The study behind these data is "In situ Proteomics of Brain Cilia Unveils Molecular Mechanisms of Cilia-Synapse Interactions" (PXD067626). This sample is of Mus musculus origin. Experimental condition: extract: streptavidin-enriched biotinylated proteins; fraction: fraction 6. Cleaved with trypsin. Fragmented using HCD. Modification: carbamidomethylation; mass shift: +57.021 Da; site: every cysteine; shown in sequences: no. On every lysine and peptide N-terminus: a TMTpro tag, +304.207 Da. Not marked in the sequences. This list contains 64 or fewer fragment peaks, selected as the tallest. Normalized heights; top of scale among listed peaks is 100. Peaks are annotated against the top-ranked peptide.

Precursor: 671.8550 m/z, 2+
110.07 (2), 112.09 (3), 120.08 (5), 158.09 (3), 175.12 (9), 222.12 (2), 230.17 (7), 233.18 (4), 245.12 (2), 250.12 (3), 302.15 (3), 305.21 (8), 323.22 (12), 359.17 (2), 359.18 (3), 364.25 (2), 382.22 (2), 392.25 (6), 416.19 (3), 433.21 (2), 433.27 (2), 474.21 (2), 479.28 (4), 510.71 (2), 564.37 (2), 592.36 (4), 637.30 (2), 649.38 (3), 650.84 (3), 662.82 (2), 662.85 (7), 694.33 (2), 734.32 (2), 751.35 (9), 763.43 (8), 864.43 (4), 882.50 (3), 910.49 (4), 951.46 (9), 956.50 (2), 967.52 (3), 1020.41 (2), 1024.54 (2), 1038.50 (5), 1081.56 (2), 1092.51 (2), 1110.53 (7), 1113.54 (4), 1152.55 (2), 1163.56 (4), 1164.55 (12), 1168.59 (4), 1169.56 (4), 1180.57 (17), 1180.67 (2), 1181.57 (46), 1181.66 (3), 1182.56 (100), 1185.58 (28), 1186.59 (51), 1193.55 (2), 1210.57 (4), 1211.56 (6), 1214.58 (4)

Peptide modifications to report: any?
None to report.

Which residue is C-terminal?
R, arginine.

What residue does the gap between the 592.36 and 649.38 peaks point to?
Gap 57.02: glycine (G), residue mass 57.02.

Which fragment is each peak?
y1+ +R	175.12
y5+	433.21
y7+ +GF	637.30
y8+ +G	694.33
y9+ +G	751.35
y10+ +L	864.43
y11+ +S	951.46
b1+ +S	392.25
b2+ +S	479.28
b3+ +L	592.36
b4+ +G	649.38
b6+ +GG	763.43
b7+ +F	910.49
b8+ +G	967.52
b9+ +G	1024.54
b10+ +G	1081.56
b11+ +S	1168.59
y1-NH3+	158.09
y2-NH3+	245.12
y3-NH3+	302.15
y4-NH3+	359.17
y5-NH3+	416.19
y9-NH3+	734.32
a1+	364.25
a3+	564.37
a7+	882.50
parent-H2O++	662.85
imm R-NH3	112.09
imm F	120.08
cleaved tag	305.21

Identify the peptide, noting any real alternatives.
SSLGGGFGGGSR
Estimated confidence: 0.99

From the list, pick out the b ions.
b1, b2, b3, b4, b6, b7, b8, b9, b10 and b11.

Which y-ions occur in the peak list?
y1, y5, y7, y8, y9, y10 and y11.